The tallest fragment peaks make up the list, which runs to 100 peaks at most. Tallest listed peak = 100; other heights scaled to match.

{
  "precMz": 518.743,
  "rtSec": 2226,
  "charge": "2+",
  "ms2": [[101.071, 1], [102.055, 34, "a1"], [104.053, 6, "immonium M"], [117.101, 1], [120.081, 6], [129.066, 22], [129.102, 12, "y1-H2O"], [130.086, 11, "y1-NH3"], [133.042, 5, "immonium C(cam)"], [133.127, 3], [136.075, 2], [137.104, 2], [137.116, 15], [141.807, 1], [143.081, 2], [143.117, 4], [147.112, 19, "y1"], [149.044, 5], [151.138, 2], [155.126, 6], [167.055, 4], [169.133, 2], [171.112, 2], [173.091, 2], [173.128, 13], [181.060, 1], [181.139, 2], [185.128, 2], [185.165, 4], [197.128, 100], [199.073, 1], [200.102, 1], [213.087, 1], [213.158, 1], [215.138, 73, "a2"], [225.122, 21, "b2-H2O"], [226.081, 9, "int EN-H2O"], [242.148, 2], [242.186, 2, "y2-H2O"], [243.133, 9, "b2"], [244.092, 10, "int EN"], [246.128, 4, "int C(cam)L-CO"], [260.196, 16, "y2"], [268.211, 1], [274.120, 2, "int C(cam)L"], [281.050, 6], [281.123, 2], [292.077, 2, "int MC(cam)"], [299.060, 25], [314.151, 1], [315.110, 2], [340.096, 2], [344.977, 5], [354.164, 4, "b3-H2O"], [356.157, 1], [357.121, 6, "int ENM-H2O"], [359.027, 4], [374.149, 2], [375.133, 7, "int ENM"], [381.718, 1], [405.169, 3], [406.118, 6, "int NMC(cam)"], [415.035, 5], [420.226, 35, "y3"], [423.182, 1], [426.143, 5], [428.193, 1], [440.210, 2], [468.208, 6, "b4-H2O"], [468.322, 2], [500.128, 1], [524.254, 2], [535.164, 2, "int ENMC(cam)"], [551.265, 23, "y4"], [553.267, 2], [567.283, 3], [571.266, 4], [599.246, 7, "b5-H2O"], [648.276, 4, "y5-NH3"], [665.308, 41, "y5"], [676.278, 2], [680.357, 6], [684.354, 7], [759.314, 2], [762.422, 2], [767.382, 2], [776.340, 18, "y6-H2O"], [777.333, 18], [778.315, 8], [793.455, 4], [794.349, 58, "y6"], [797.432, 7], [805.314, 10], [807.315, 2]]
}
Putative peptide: EIENMC(cam)LK
How sure: 0.99
Competing matches: n/a
Calculated monoisotopic mass: 1035.4729 Da
Intensity explained: 55%
Backbone bonds with an ion: 6 of 7
Protein match: Centromere protein F (CENPF, P49454)
Location: 717-724
Taxon: Homo sapiens
Neutral mass: 1035.471 Da
Residues the ladder does not order: E1-I2

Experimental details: Sample: Homo sapiens. Recorded for this sample: extract: whole proteome; method: triplex SILAC (light/medium/heavy), basic reversed-phase fractionation, Q Exactive; silac mix: light lenalidomide 1 uM, medium lenalidomide 10 uM, heavy DMSO; fraction: 14. Proteolysis: trypsin. Fragmentation type: HCD.